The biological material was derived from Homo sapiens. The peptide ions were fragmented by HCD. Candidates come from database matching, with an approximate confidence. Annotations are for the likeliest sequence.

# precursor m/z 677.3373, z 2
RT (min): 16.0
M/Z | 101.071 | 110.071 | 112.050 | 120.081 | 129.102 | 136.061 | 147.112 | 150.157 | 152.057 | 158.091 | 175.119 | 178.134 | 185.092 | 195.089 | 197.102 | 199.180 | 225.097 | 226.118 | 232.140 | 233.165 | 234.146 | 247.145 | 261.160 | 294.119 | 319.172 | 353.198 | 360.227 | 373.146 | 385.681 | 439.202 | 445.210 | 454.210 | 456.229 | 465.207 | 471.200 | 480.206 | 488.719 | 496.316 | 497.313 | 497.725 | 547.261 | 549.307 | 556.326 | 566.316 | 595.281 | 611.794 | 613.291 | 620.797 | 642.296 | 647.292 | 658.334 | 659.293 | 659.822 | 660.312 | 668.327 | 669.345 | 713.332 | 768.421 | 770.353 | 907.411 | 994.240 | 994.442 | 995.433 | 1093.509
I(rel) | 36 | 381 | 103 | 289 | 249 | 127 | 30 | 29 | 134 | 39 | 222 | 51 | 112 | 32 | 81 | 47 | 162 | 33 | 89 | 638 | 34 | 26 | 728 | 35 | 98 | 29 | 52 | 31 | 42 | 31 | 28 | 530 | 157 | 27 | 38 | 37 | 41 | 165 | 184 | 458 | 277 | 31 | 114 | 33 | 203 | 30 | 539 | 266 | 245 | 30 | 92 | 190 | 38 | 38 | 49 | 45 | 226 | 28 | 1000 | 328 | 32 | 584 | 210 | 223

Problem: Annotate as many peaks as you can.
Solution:
| m/z | ion |
|---|---|
| 175.12 | y1 |
| 232.14 | y2 |
| 319.17 | y3 |
| 456.23 | y4 |
| 642.30 | y6 |
| 713.33 | y7 |
| 770.35 | y8 |
| 385.68 | y8(2+) |
| 907.41 | y9 |
| 454.21 | y9(2+) |
| 994.44 | y10 |
| 497.73 | y10(2+) |
| 1093.51 | y11 |
| 547.26 | y11(2+) |
| 620.80 | y12(2+) |
| 261.16 | b2 |
| 360.23 | b3 |
| 158.09 | y1-NH3 |
| 439.20 | y4-NH3 |
| 488.72 | y10-H2O(2+) |
| 611.79 | y12-H2O(2+) |
| 233.17 | a2 |
| 668.33 | precursor-H2O(2+) |
| 195.09 | int. HG |
| 197.10 | int. SH-CO |
| 225.10 | int. SH |
| 247.15 | int. FV |
| 110.07 | imm H |
| 120.08 | imm F |

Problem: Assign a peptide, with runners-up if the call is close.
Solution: IFVSHGAGEHSGR
Confidence: 0.99